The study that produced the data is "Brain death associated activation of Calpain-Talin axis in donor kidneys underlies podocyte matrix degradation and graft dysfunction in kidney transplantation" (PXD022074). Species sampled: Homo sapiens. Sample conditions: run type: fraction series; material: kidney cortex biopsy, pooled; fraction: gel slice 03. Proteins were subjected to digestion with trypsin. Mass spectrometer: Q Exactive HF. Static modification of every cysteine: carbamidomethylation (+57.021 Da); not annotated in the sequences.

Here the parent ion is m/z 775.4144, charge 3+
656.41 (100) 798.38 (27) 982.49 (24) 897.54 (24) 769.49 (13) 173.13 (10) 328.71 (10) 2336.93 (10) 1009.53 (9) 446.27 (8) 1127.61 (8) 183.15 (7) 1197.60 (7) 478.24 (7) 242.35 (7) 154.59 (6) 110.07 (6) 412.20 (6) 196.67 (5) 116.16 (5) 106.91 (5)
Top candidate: SIYRYDLASGATEQLPLTGLR [high, 90%]
PTMs: none
Calculated monoisotopic mass: 2323.2172 Da
Precursor error: +1.8 ppm
Intensity explained: 74%
Bond coverage: 7 of 20
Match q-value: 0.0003
Organism: Homo sapiens
Precursor neutral mass: 2323.221 Da
Peaks accounted for:
m/z 446.27: y4
m/z 656.41: y6
m/z 328.71: y6(2+)
m/z 769.49: y7
m/z 897.54: y8
m/z 798.38: b6
m/z 982.49: b8
m/z 1197.60: b11
m/z 173.13: a2